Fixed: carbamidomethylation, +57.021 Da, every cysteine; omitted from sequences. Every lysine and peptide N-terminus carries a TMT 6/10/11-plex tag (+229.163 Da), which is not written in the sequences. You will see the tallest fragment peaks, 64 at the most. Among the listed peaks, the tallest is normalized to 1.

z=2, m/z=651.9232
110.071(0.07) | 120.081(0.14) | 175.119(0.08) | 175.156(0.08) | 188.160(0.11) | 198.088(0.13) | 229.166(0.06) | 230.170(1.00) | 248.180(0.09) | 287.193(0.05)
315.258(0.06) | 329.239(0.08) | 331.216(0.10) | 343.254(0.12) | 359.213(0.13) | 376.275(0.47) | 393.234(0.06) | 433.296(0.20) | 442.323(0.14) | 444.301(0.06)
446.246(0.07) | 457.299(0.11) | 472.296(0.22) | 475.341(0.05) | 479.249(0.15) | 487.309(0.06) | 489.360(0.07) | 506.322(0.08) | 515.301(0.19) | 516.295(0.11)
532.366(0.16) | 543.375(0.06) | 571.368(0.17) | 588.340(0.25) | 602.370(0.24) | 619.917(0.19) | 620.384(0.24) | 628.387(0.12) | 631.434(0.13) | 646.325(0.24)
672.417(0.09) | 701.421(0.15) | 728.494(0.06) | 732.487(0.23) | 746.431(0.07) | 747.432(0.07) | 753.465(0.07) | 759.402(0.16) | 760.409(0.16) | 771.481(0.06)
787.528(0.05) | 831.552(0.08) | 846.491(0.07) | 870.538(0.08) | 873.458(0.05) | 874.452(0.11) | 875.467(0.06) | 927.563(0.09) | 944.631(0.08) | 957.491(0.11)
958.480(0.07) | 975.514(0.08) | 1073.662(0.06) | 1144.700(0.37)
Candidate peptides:
#1 ELVTVVGK, 0.99
Chemical formula: C54[13C]8H109N11[15N]2O16
Calculated mass: 1301.8324 Da
Precursor mass error: -0.4 ppm
Matched intensity: 40%
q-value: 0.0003
Protein: Prosaposin (PSAP, O13035)
Precursor neutral mass: 1301.832 Da
Peak identities:
230.170	tag ion
376.275	y1+
732.487	y5+
472.296	b2+
433.296	y2+
571.368	b3+
532.366	y3+
631.434	y4+
359.213	b1+
331.216	a1+
672.417	b4+
927.563	b7+
831.552	y6+
944.631	y7+
870.538	b6+
753.465	b5-H2O+
771.481	b5+
543.375	a3+
444.301	a2+

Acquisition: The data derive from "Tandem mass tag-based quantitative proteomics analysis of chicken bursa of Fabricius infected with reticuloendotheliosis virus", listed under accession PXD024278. The sample derives from Gallus gallus. The sample: strain: specific-pathogen-free chicken; material: bursa of Fabricius; fraction: 5. Protein digestion was performed with trypsin. Instrument and fragmentation method: Q Exactive Plus, HCD.